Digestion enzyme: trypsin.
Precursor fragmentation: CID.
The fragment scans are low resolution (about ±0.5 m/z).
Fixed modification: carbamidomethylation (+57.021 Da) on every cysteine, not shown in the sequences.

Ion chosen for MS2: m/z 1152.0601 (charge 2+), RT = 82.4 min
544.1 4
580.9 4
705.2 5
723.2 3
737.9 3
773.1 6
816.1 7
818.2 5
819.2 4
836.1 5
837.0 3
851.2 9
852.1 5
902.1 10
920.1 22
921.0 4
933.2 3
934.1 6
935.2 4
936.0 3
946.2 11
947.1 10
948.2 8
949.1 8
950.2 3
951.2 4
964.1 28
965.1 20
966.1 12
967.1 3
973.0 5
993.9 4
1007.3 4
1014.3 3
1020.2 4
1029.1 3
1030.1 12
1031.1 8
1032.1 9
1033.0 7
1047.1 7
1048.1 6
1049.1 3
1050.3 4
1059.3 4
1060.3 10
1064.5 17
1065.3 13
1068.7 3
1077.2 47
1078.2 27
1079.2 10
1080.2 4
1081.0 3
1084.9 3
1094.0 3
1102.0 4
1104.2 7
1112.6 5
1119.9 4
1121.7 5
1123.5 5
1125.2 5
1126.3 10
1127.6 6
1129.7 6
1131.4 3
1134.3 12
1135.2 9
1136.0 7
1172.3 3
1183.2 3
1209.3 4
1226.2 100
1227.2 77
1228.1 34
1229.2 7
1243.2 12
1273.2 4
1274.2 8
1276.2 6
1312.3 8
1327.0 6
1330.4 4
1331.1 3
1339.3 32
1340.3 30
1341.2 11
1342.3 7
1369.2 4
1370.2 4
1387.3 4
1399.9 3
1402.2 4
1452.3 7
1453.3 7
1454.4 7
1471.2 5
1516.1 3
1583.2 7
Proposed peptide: LAMQEFMILPVGASSFSEAM(+15.99)K [90%]
PTMs: oxidation on M20
Chemical formula: C102H163N23O31S3
Theoretical neutral mass: 2302.1047 Da
Cleavages seen: 7 of 20
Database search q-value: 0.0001
Measured neutral mass: 2302.106 Da
Order not fixed by the main ion series: L1-M7, P10-V11, S14-F16, S17-K21
Peak assignments: 580.9 y5 | 851.2 b7 | 852.1 b7 iso1 | 902.1 y8 | 946.2 b8-H2O | 964.1 b8 | 965.1 b8 iso1 | 1030.1 y10 | 1031.1 y10 iso1 | 1059.3 b9-H2O | 1060.3 b9-NH3 | 1077.2 b9 | 1078.2 b9 iso1 | 1209.3 y12-NH3 | 1226.2 y12 | 1227.2 y12 iso1 | 1273.2 b11 | 1312.3 b12-H2O | 1330.4 b12 | 1339.3 y13 | 1340.3 y13 iso1